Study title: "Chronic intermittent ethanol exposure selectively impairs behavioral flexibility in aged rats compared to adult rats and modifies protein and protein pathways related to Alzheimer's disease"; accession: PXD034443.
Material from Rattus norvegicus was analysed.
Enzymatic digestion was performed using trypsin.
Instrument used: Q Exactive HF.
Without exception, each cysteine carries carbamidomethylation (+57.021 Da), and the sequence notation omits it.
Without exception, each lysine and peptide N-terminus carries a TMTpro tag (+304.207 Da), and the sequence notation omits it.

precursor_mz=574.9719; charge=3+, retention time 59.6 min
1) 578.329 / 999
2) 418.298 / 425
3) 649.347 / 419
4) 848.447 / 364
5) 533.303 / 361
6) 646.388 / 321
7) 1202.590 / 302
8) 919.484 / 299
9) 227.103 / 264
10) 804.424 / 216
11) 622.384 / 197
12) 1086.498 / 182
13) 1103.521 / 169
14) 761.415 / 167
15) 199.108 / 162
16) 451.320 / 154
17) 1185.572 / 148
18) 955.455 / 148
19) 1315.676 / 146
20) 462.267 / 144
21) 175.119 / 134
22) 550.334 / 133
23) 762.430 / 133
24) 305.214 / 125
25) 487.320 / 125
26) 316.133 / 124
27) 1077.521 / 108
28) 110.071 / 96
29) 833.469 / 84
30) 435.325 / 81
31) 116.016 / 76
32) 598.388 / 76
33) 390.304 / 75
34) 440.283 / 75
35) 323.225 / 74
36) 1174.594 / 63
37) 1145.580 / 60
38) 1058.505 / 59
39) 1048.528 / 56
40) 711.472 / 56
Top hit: LCPEASDIATSVR (confidence 0.99)
PTMs: only the fixed ones
Molecular formula: C66[13C]7H124N18[15N]2O25S
Error: -0.2 ppm
Matched intensity: 60%
Backbone bonds with an ion: 10 of 12
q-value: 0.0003
Protein match: RUN and FYVE domain-containing protein 1 (Rufy1, F1LR42)
Residues: 186-198
Protein's organism: Rattus norvegicus
Neutral mass: 1721.894 Da
Residues whose order the peaks leave open: T10-V12
Assigned peaks:
- 175.119: y1
- 199.108: int(PE-CO)
- 227.103: int(PE)
- 305.214: whole tag
- 390.304: a1
- 418.298: b1
- 462.267: y4
- 533.303: y5
- 550.334: a2
- 578.329: b2
- 646.388: y6
- 761.415: y7
- 804.424: b4
- 848.447: y8
- 919.484: y9
- 1048.528: y10
- 1077.521: b7
- 1145.580: y11